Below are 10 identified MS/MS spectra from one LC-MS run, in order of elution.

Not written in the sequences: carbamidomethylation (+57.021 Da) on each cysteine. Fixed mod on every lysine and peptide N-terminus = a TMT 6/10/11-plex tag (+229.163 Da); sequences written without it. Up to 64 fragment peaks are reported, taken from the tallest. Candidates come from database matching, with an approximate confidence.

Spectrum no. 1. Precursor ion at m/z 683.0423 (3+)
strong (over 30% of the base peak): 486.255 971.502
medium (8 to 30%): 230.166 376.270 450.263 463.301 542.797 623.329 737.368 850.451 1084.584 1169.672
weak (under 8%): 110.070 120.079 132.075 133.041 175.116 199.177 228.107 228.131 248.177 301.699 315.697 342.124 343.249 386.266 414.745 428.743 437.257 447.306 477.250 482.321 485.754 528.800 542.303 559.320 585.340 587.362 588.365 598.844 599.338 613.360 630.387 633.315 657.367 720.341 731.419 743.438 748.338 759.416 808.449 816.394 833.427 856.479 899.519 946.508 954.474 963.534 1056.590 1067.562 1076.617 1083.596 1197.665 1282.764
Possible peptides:
1. RIMPEDIIINCSK | 99%
Peak labels: 133.041 Imm-C(cam); 228.131 int(IN); 230.166 intact tag; 315.697 b_3++; 342.124 int(PED); 376.270 y_1; 386.266 b_1; 428.743 b_5++; 463.301 y_2; 477.250 b_6-H2O++; 482.321 b_2-NH3; 486.255 b_6++; 542.797 b_7++; 599.338 b_8++; 613.360 b_3-NH3; 623.329 y_3; 630.387 b_3; 720.341 y_4-NH3; 737.368 y_4; 833.427 y_5-NH3; 850.451 y_5; 856.479 b_5; 946.508 y_6-NH3; 954.474 b_6-NH3; 963.534 y_6; 971.502 b_6; 1056.590 a_7; 1067.562 b_7-NH3; 1076.617 y_7; 1084.584 b_7; 1169.672 a_8; 1197.665 b_8

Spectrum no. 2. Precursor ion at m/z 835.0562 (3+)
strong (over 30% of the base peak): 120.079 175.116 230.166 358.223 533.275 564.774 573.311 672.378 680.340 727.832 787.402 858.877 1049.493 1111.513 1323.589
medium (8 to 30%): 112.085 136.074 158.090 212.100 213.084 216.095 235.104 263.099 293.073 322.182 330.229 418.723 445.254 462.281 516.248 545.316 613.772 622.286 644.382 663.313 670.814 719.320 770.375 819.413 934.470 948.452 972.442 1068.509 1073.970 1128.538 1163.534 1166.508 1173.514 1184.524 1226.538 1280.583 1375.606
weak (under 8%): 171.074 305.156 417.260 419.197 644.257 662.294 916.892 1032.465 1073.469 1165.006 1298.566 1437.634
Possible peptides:
1. QSQVDFDNPDYERFPNFR | 99%
Peak labels: 112.085 Imm-R-NH3; 120.079 Imm-F; 136.074 Imm-Y; 158.090 y_1-NH3; 175.116 y_1; 212.100 int(NP); 213.084 int(PD); 216.095 int(SQ); 230.166 intact tag; 235.104 int(DF-CO); 263.099 int(DF); 305.156 y_2-NH3; 322.182 y_2; 330.229 a_1; 358.223 b_1; 417.260 a_2; 418.723 y_6++; 419.197 y_3-NH3; 445.254 b_2; 516.248 y_4-NH3; 533.275 y_4; 545.316 a_3; 564.774 y_8++; 573.311 b_3; 613.772 y_9-NH3++; 622.286 y_9++; 644.382 a_4; 662.294 y_10-NH3++; 663.313 y_5-NH3; 670.814 y_10++; 672.378 b_4; 680.340 y_5; 719.320 y_11-NH3++; 727.832 y_11++; 770.375 b_5-NH3; 787.402 b_5; 819.413 y_6-NH3; 858.877 y_13++; 934.470 b_6; 948.452 y_7-NH3; 1032.465 b_7-NH3; 1049.493 b_7; 1073.469 y_17++; 1073.970 y_17++ isotope; 1111.513 y_8-NH3; 1128.538 y_8; 1163.534 b_8; 1226.538 y_9-NH3; 1323.589 y_10-NH3; 1375.606 b_10; 1437.634 y_11-NH3

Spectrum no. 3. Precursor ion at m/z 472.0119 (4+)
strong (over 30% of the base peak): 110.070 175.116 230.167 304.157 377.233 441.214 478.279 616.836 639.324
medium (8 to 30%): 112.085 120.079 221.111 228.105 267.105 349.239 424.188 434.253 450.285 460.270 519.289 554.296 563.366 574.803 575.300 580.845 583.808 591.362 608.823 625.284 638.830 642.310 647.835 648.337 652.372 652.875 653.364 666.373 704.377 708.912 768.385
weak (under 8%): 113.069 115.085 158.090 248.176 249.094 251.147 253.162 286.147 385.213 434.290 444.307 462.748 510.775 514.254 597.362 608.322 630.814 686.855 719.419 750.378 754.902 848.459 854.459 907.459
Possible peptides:
1. FTLQELRDVLHER | 99%
Peak labels: 110.070 Imm-H; 112.085 Imm-R-NH3; 120.079 Imm-F; 158.090 y_1-NH3; 175.116 y_1; 221.111 y_3++; 230.167 intact tag; 249.094 int(HE-H2O); 251.147 int(LH); 267.105 int(HE); 286.147 y_2-H2O; 304.157 y_2; 349.239 a_1; 377.233 b_1; 385.213 int(LRD); 424.188 y_3-NH3; 441.214 y_3; 450.285 a_2; 460.270 b_2-H2O; 462.748 y_7++; 478.279 b_2; 510.775 y_8-NH3++; 514.254 int(ELRD); 519.289 y_8++; 554.296 y_4; 563.366 a_3; 574.803 y_9-H2O++; 575.300 y_9-NH3++; 583.808 y_9++; 591.362 b_3; 608.322 b_8-NH3++; 608.823 b_8-NH3++ isotope; 616.836 b_8++; 638.830 y_10-H2O++; 639.324 y_10-NH3++; 647.835 y_10++; 648.337 y_10++ isotope; 653.364 y_5; 666.373 b_9++; 704.377 y_11++; 719.419 b_4; 750.378 y_6-H2O; 754.902 y_12++; 768.385 y_6; 848.459 b_5; 907.459 y_7-NH3

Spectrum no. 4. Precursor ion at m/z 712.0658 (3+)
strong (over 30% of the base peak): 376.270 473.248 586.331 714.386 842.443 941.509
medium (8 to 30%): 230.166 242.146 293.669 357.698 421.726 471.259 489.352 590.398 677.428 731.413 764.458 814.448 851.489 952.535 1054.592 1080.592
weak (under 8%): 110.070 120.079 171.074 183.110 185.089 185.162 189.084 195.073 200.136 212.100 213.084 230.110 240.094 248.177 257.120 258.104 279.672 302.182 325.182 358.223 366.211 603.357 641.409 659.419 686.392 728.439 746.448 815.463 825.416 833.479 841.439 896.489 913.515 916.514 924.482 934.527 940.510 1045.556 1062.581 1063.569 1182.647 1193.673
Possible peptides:
1. QDLQQVLQTSSSTLK | 99%
Peak labels: 171.074 int(TS-H2O); 189.084 int(TS); 212.100 int(QT-H2O); 230.110 int(QT); 230.166 intact tag; 242.146 int(LQ); 257.120 int(QQ); 358.223 b_1; 376.270 y_1; 473.248 b_2; 489.352 y_2; 586.331 b_3; 590.398 y_3; 659.419 y_4-H2O; 677.428 y_4; 686.392 a_4; 714.386 b_4; 746.448 y_5-H2O; 764.458 y_5; 814.448 a_5; 825.416 b_5-NH3; 833.479 y_6-H2O; 842.443 b_5; 851.489 y_6; 913.515 a_6; 924.482 b_6-NH3; 934.527 y_7-H2O; 941.509 b_6; 952.535 y_7; 1054.592 b_7; 1062.581 y_8-H2O; 1063.569 y_8-NH3; 1080.592 y_8; 1182.647 b_8; 1193.673 y_9

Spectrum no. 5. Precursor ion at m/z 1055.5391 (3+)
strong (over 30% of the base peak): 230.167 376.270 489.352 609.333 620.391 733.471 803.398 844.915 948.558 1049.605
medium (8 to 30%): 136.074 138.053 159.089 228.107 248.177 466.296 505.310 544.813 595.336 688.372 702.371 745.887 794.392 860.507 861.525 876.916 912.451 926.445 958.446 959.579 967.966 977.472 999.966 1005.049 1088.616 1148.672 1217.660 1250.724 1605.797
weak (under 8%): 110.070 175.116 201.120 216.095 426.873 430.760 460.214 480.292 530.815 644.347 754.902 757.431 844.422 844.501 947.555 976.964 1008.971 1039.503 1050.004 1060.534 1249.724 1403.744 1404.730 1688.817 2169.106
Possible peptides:
1. GKSEVEEWSDM(+15.99)YTVTSQLMLK | 99%
Peak labels: 136.074 Imm-Y; 159.089 Imm-W; 201.120 int(TV); 216.095 int(SQ); 230.167 intact tag; 376.270 y_1; 430.760 b_4++; 460.214 int(SQLM); 480.292 b_5++; 489.352 y_2; 544.813 b_6++; 609.333 b_7++; 620.391 y_3; 702.371 b_8++; 733.471 y_4; 745.887 b_9++; 794.392 b_10-H2O++; 803.398 b_10++; 844.501 y_5-NH3; 860.507 b_4; 861.525 y_5; 876.916 b_11++; 948.558 y_6; 958.446 b_12++; 959.579 b_5; 999.966 b_13-H2O++; 1008.971 b_13++; 1049.605 y_7; 1088.616 b_6; 1148.672 y_8; 1217.660 b_7; 1249.724 y_9; 1250.724 y_9 isotope; 1403.744 b_8; 1605.797 b_10; 1688.817 b_11-CH4SO

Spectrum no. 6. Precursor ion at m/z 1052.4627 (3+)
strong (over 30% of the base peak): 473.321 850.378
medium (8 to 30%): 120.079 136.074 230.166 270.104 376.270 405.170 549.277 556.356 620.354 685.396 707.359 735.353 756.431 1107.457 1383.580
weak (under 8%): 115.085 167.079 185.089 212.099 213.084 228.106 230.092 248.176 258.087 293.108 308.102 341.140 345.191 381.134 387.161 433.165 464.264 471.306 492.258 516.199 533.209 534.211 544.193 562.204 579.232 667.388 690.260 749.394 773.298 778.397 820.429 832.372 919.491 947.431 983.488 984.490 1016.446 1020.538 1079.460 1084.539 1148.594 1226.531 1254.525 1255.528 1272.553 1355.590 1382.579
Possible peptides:
1. DFGWDPCFQPDGYEQTYAEM(+15.99)PK | 99%
Peak labels: 120.079 Imm-F; 136.074 Imm-Y; 185.089 int(DP-CO); 213.084 int(DP); 230.092 int(PC-CO); 230.166 intact tag; 258.087 int(PC); 270.104 int(PDG); 293.108 int(YE); 308.102 int(CF); 341.140 int(QPD); 345.191 b_1; 376.270 y_1; 433.165 int(PDGY); 464.264 a_2; 473.321 y_2; 492.258 b_2; 533.209 int(PCFQ); 549.277 b_3; 556.356 y_3-CH4SO; 562.204 int(PDGYE); 620.354 y_3; 685.396 y_4-CH4SO; 690.260 int(PDGYEQ); 707.359 a_4; 735.353 b_4; 749.394 y_4; 756.431 y_5-CH4SO; 820.429 y_5; 832.372 b_5-H2O; 850.378 b_5; 919.491 y_6-CH4SO; 947.431 b_6; 983.488 y_6; 984.490 y_6 isotope; 1016.446 y_15-NH3++; 1020.538 y_7-CH4SO; 1079.460 a_7; 1084.539 y_7; 1107.457 b_7; 1148.594 y_8-CH4SO; 1226.531 a_8; 1254.525 b_8; 1255.528 b_8 isotope; 1382.579 b_9; 1383.580 b_9 isotope

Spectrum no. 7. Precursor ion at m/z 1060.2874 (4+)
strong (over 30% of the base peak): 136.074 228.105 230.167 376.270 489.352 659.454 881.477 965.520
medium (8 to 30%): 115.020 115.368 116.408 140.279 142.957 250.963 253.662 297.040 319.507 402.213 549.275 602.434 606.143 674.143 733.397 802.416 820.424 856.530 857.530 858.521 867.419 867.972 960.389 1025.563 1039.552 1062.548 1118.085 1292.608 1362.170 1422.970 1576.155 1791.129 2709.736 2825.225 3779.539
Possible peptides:
1. GDFLASLENDIKPAFGTNQEDYASYIM(+15.99)NGIIK | 90%
Peak labels: 136.074 Imm-Y; 230.167 intact tag; 376.270 y_1; 402.213 b_2; 489.352 y_2; 549.275 b_3; 602.434 y_3; 659.454 y_4; 733.397 b_5; 802.416 b_6-H2O; 820.424 b_6; 856.530 y_6-CH4SO; 881.477 b_12++; 965.520 b_14++; 1062.548 b_8; 1118.085 b_17++

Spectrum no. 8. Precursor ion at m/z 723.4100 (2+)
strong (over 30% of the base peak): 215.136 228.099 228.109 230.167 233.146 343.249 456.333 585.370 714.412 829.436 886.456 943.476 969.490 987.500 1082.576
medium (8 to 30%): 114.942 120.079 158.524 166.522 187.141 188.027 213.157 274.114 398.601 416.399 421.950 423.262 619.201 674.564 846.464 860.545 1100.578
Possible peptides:
1. LLEEDGTIITL | 99%
Peak labels: 215.136 y_2-H2O; 230.167 intact tag; 233.146 y_2; 343.249 b_1; 456.333 b_2; 585.370 b_3; 714.412 b_4; 829.436 b_5; 886.456 b_6; 969.490 b_7-H2O; 987.500 b_7; 1082.576 b_8-H2O; 1100.578 b_8

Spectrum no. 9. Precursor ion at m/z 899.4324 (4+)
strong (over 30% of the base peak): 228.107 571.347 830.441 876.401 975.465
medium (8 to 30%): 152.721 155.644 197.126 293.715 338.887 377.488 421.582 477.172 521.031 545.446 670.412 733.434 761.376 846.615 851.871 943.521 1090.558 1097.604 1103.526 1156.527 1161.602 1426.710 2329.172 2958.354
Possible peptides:
1. DLTSDDVQQLQNM(+15.99)LGCELQAM(+15.99)LCVPVISR | 90%
Peak labels: 197.126 int(VP); 571.347 y_5; 670.412 y_6; 761.376 b_5; 830.441 y_7; 876.401 b_6; 943.521 y_8; 975.465 b_7; 1090.558 y_9; 1097.604 y_10-CH4SO; 1103.526 b_8; 1161.602 y_10

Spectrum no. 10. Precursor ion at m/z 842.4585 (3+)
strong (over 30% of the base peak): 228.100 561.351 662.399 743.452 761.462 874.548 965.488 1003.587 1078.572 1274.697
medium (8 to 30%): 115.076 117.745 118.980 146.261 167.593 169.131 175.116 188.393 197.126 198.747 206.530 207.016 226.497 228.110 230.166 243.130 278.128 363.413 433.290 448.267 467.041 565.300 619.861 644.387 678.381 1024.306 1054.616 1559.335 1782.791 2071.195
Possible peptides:
1. AFITVLEM(+15.99)TPVLGTEIINYR | 99%
Peak labels: 169.131 int(PV-CO); 175.116 y_1; 197.126 int(PV); 230.166 intact tag; 243.130 int(LE); 448.267 b_2; 561.351 b_3; 565.300 y_4; 644.387 b_4-H2O; 662.399 b_4; 678.381 y_5; 743.452 b_5-H2O; 761.462 b_5; 874.548 b_6; 965.488 y_8; 1003.587 b_7; 1078.572 y_9; 1274.697 y_11

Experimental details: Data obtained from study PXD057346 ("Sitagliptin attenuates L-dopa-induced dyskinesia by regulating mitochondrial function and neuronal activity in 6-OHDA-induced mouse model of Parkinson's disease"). Sample: Mus musculus. Experimental condition: run type: fraction series; material: striatum; mixed conditions: vehicle + L-dopa and sitagliptin + L-dopa; fraction: fraction 11. Cleaved with trypsin. Note that the data were acquired on Orbitrap Exploris 240 with HCD fragmentation.